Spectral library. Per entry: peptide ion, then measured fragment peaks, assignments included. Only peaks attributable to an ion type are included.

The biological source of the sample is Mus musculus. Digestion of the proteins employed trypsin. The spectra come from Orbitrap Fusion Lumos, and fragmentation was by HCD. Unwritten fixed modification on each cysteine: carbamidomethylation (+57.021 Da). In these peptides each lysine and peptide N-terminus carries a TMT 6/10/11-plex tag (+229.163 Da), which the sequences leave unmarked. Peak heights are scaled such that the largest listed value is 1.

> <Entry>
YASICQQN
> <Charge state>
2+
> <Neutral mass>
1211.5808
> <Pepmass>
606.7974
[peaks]
- 133.04 | 0.116 "imm C(cam)";
- 133.06 | 0.035 "y1";
- 230.17 | 0.238 "cleaved tag";
- 243.11 | 0.165 "y2-H2O";
- 244.09 | 0.118 "y2-NH3";
- 289.10 | 0.113 "int CQ";
- 365.24 | 0.066 "a1";
- 393.23 | 0.183 "b1";
- 436.28 | 0.037 "a2";
- 464.27 | 0.289 "b2";
- 523.31 | 0.118 "a3";
- 533.29 | 0.193 "b3-H2O";
- 551.30 | 1.000 "b3";
- 636.39 | 0.237 "a4";
- 646.38 | 0.169 "b4-H2O";
- 664.39 | 0.474 "b4";
- 796.42 | 0.151 "a5";
- 824.42 | 0.225 "b5";
- 924.48 | 0.045 "a6";
- 952.47 | 0.057 "b6"
$$$$
Match confidence: 0.99